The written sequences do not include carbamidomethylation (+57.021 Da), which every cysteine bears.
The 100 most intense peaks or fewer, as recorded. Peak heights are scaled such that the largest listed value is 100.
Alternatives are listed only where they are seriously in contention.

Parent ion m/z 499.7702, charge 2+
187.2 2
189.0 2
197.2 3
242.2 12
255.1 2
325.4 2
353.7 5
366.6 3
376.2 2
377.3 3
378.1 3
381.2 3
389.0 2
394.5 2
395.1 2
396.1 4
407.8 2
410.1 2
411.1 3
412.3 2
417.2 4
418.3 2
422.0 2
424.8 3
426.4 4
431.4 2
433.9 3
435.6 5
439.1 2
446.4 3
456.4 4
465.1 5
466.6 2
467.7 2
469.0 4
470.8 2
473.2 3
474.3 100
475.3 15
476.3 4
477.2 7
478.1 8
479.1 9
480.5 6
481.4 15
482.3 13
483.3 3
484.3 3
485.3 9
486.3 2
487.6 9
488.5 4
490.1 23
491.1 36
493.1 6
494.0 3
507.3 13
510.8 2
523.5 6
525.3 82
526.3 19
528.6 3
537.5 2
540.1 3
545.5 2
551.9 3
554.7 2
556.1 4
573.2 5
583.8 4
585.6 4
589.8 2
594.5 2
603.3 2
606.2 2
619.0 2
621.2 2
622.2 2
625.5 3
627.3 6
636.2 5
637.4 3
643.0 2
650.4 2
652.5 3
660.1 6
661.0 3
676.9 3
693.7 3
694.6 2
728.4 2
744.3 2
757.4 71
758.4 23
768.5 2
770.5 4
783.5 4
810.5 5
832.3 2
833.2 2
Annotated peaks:
- y4, 377.3
- y5 +P, 474.3
- y6 +V, 573.2
- y8 +PS, 757.4
- b3 +AAV, 242.2
- b6 +PSV, 525.3
- b9 +PGM, 810.5
- b6-H2O, 507.3
- precursor-H2O²⁺, 491.1
- y5 13C, 475.3
- b6 13C, 526.3
- y8 13C, 758.4
Peptide: AAVPSVPGMGI
Est. probability: 99%
Formula: C44H75N11O13S | Calculated mass: 997.5267 Da | Precursor mass error: -0.8 ppm | Explained intensity: 54% | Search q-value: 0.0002 | Source protein: RuBisCO large subunit-binding protein subunit alpha (KP509_10G077900, A0A8T2U0W5) | Position in protein: 591-601 | Species: Ceratopteris richardii | Residues whose order the peaks leave open: A1-V3, P4-S5, G8-M9, G10-I11

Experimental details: Organism(s): Ceratopteris richardii. Conditions of this sample: run type: fraction series; material: frond extract; extract: native extract, size exclusion chromatography. The peptides come from proteins digested with trypsin. Data were collected on Orbitrap Fusion. Fragments were measured at unit resolution, so match them within 0.5 m/z.